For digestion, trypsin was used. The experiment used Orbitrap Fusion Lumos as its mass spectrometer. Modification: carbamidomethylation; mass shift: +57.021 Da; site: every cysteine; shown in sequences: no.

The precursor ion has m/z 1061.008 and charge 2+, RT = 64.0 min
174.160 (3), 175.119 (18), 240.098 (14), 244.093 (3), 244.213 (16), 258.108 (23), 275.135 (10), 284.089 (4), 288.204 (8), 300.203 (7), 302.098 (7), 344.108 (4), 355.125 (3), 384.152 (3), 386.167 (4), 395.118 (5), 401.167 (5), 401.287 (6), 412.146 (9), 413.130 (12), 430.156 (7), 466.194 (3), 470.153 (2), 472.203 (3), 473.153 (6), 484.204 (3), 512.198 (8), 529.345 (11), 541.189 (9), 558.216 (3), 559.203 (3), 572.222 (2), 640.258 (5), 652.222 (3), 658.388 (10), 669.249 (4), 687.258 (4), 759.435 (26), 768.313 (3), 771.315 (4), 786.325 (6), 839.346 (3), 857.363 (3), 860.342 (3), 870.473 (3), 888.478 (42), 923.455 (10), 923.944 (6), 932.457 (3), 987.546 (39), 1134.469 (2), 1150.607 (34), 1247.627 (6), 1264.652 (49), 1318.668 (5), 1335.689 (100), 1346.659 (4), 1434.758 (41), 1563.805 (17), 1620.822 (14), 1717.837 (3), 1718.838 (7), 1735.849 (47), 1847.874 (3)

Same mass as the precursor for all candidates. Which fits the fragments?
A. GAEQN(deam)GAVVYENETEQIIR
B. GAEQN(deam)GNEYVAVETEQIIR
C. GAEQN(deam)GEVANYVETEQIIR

Result: C, GAEQN(deam)GEVANYVETEQIIR. Matched b and y fragment ions: 14 for A, 16 for B and 23 for C.

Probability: 0.99
What each peak is: 1335.689 -> y11 | 1264.652 -> y10 | 1735.849 -> y15 | 888.478 -> y7 | 1434.758 -> y12 | 987.546 -> y8 | 1150.607 -> y9 | 759.435 -> y6 | 258.108 -> b3 | 175.119 -> y1 | 1563.805 -> y13 | 1620.822 -> y14 | 240.098 -> b3-H2O | 529.345 -> y4 | 658.388 -> y5 | 923.455 -> y16-H2O++ | 541.189 -> b6-NH3 | 288.204 -> y2 | 302.098 -> internal N(deam)GE | 430.156 -> internal EQN(deam)G | 786.325 -> b8 | 923.944 -> y16-NH3++ | 401.287 -> y3 | 1247.627 -> y10-NH3 | 401.167 -> internal N(deam)GEV | 1318.668 -> y11-NH3 | 386.167 -> b4 | 687.258 -> b7 | 669.249 -> b7-H2O | 284.089 -> internal N(deam)GE-H2O | 932.457 -> y16++ | 857.363 -> b9 | 768.313 -> b8-H2O | 558.216 -> b6 | 870.473 -> y7-H2O | 244.093 -> internal QN(deam) | 1717.837 -> y15-H2O | 839.346 -> b9-H2O | 1134.469 -> b11